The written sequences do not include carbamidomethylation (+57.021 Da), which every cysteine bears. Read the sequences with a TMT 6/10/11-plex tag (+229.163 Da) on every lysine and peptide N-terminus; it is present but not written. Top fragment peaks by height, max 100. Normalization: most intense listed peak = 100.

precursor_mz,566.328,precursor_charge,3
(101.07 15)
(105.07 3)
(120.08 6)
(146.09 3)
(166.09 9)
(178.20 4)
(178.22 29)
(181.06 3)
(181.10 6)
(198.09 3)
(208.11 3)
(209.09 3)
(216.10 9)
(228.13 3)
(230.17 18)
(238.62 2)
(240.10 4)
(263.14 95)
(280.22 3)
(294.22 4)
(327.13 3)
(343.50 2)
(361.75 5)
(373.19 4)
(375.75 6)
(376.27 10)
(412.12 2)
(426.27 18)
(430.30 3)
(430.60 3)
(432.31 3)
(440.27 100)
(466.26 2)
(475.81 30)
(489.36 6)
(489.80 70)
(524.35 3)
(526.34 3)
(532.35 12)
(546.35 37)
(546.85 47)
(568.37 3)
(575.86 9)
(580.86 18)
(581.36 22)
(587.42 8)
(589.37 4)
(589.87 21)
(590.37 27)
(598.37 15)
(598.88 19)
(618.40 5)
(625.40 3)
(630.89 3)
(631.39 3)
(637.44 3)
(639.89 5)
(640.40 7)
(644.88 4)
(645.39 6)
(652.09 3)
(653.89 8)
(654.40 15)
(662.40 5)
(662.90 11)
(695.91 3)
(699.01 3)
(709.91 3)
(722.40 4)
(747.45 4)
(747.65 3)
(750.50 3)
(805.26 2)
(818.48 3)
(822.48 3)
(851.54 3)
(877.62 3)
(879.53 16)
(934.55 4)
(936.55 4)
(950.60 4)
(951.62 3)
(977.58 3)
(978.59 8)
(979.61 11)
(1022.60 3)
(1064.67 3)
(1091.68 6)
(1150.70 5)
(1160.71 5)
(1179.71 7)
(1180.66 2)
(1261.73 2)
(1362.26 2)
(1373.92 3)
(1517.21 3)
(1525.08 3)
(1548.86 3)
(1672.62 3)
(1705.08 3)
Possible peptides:
* KYEVLSQQPF, 99%
Mods: only the fixed ones; Monoisotopic mass: 1695.9602 Da; Share of listed intensity explained: 60%; Protein match: Titin (Ttn, A2ASS6); Precursor neutral mass: 1695.962 Da; Cleavage: one end was not made by the enzyme; Order taken from the database: none
Peak assignments: 101.07 (Q immonium); 120.08 (F immonium); 166.09 (y(1)); 198.09 (internal-SQ-18); 216.10 (internal-SQ); 230.17 (whole tag); 263.14 (y(2)); 294.22 (b(1)^2); 373.19 (y(3)-18); 375.75 (b(2)^2); 440.27 (b(3)^2); 489.80 (b(4)^2); 546.35 (b(5)^2); 546.85 (b(5)^2 isotope); 580.86 (b(6)-18^2); 581.36 (b(6)-18^2 isotope); 587.42 (b(1)); 589.87 (b(6)^2); 590.37 (b(6)^2 isotope); 644.88 (b(7)-18^2); 645.39 (b(7)-17^2); 653.89 (b(7)^2); 750.50 (b(2)); 851.54 (a(3)); 879.53 (b(3)); 978.59 (b(4)); 1091.68 (b(5)); 1160.71 (b(6)-18)

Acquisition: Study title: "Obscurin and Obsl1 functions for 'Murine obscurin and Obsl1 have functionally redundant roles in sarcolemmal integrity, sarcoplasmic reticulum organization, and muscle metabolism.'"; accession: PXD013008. The biological source of the sample is Mus musculus. Recorded for this sample: run type: fraction series; material: tibialis anterior muscle. Digestion was done with trypsin. MS instrument: LTQ Orbitrap Elite | fragmentation: HCD.